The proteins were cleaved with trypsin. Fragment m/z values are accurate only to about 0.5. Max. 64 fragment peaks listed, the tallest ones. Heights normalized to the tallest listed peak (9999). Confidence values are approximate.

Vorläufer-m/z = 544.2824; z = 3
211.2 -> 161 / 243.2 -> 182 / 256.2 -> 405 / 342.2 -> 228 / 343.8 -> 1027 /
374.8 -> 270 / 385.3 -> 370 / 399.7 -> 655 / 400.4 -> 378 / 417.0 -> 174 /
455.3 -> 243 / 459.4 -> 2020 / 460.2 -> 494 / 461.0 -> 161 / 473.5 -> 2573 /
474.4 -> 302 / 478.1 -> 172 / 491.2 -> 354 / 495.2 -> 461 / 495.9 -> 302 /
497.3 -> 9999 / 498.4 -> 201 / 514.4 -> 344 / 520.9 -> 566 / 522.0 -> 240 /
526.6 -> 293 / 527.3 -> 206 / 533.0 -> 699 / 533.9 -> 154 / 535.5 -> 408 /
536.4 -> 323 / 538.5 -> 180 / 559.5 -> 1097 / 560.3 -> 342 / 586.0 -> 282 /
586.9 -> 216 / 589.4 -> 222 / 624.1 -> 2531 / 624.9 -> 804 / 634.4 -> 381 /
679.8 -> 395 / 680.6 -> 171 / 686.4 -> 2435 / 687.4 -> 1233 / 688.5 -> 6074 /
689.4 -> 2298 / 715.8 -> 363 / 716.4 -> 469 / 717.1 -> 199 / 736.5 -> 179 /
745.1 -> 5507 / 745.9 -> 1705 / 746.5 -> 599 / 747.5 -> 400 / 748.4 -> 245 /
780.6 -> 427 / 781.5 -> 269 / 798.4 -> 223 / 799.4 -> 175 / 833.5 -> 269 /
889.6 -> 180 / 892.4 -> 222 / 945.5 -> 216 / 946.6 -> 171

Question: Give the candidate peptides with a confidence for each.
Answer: AAIEEQRFPEWVR (prob. 0.99)

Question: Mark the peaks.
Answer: y4+ (589.4), y5+ (686.4), y5++ (343.8), y6+ (833.5), y7++ (495.2), y8++ (559.5), y9++ (624.1), y10++ (688.5), y10+++ (459.4), y11++ (745.1), y11+++ (497.3), b4+ (385.3), b5+ (514.4), b7+ (798.4), b7++ (399.7), b8+ (945.5), b8++ (473.5), y5+ M+1 (687.4)

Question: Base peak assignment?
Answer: m/z 497.3 corresponds to y11+++, i.e. the last 11 residues (IEEQRFPEWVR), charge 3+.

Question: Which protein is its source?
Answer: Queuine tRNA-ribosyltransferase catalytic subunit 1 (CHLRE_12g558400v5, A0A2K3D5N3), residues 368 to 380.

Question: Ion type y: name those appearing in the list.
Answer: y4, y5, y6, y7, y8, y9, y10 and y11.

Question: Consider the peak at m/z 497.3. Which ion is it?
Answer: m/z 497.3 represents y11+++, namely the last 11 residues (IEEQRFPEWVR), charge 3+.